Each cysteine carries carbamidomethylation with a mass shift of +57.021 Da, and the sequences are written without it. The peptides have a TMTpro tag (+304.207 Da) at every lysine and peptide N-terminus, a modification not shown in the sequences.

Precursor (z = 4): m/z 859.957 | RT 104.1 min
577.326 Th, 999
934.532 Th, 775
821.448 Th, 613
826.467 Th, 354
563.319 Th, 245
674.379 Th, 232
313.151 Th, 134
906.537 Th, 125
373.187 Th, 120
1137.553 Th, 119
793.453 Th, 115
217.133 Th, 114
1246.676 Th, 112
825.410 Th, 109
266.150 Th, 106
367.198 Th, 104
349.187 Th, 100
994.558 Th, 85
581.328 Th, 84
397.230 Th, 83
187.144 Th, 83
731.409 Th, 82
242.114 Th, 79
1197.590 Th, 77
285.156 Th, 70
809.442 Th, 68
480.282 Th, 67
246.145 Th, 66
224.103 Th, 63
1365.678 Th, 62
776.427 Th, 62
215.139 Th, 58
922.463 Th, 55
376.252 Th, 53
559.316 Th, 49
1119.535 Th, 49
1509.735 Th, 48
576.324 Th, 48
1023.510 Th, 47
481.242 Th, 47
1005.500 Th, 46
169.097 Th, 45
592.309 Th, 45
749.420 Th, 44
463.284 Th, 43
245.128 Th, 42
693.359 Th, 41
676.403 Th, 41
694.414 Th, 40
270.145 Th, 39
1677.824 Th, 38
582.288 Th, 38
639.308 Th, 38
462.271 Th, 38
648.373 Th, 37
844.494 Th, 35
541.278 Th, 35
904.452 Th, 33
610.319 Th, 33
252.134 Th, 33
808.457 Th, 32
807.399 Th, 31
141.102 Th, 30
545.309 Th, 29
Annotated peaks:
577.326,b3
934.532,b6
821.448,b5
826.467,y8
674.379,b4
313.151,internal TNP
906.537,a6
373.187,internal PFQ
793.453,a5
217.133,internal PF-CO
1246.676,b10
266.150,internal PAP
367.198,internal PPAT
994.558,y10
581.328,internal PPATLT
187.144,internal TL-CO
242.114,internal PSG
809.442,y8-NH3
480.282,internal PPATL
246.145,y2
224.103,internal PSG-H2O
215.139,internal TL
376.252,b1
559.316,b3-H2O
481.242,internal PSGAPA
169.097,internal AP
463.284,b2
245.128,internal PF
270.145,internal PAT
541.278,internal PFQPA
252.134,internal PAT-H2O
808.457,y8-H2O
141.102,internal AP-CO
Candidate: ASNPFLPSGAPATGPSVTNPFQPAPPATLTLN [fairly confident]
PTMs: only the fixed ones
Monoisotopic mass: 3435.7999 Da
Matched intensity: 73%
Bond coverage: 10 of 31
Order taken from the database: P7-A10, P11-Q22, P23-A24, P25-T30, L31-N32

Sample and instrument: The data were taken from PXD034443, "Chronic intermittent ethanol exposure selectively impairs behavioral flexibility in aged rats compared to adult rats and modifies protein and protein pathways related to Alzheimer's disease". Sample: Rattus norvegicus. Experimental condition: material: hippocampus; time: aged (70 weeks old at start); tmt mix: ethanol gavage and water gavage rats; fraction: 13. The proteins underwent trypsin digestion. MS used: Q Exactive HF.